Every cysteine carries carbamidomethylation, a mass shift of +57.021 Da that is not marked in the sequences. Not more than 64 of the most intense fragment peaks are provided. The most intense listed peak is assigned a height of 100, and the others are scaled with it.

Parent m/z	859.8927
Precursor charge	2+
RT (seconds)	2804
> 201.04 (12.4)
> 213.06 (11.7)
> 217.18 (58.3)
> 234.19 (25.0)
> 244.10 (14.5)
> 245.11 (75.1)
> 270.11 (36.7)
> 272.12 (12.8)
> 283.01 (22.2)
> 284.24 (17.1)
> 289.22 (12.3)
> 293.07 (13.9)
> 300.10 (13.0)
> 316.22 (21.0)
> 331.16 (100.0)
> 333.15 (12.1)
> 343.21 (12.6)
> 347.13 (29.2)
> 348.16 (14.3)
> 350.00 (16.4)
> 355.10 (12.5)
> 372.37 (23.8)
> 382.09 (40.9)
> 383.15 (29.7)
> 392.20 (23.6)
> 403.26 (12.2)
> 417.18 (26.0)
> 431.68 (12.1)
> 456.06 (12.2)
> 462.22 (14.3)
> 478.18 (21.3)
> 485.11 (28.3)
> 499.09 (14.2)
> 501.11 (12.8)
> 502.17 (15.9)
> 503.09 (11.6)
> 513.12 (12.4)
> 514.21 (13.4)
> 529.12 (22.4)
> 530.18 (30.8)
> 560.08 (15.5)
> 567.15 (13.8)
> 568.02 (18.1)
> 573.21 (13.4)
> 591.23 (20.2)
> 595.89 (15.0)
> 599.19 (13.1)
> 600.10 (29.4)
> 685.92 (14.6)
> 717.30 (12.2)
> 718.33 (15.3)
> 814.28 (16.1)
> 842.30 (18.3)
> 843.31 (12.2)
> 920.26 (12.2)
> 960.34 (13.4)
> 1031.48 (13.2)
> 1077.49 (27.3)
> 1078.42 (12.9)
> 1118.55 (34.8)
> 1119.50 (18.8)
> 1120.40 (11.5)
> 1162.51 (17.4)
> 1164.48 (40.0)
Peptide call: MLFYSGWENEESVK - 99%
Chemical formula: C78H111N17O25S; Mass error: +3.0 ppm; Explained intensity: 23%; Bond coverage: 7 of 13; Protein: Polyketide synthase PksJ (pksJ, P40806); Organism: Bacillus subtilis
Peak annotations:
- 333.15: y3 +SVK
- 462.22: y4 +E
- 591.23: y5 +E
- 1077.49: y9
- 1164.48: y10 +S
- 245.11: b2 +ML
- 392.20: b3 +F
- 530.18: y9-H2O++
- 217.18: a2
- 1078.42: y9 isotope

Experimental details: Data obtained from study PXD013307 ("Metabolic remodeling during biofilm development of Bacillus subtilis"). Sampled organism(s): Bacillus subtilis subsp. subtilis NCIB 3610 = ATCC 6051 = DSM 10. Peptides were generated by digestion with trypsin. Which fragmentation method? HCD. Fragments were measured at unit resolution, so match them within 0.5 m/z.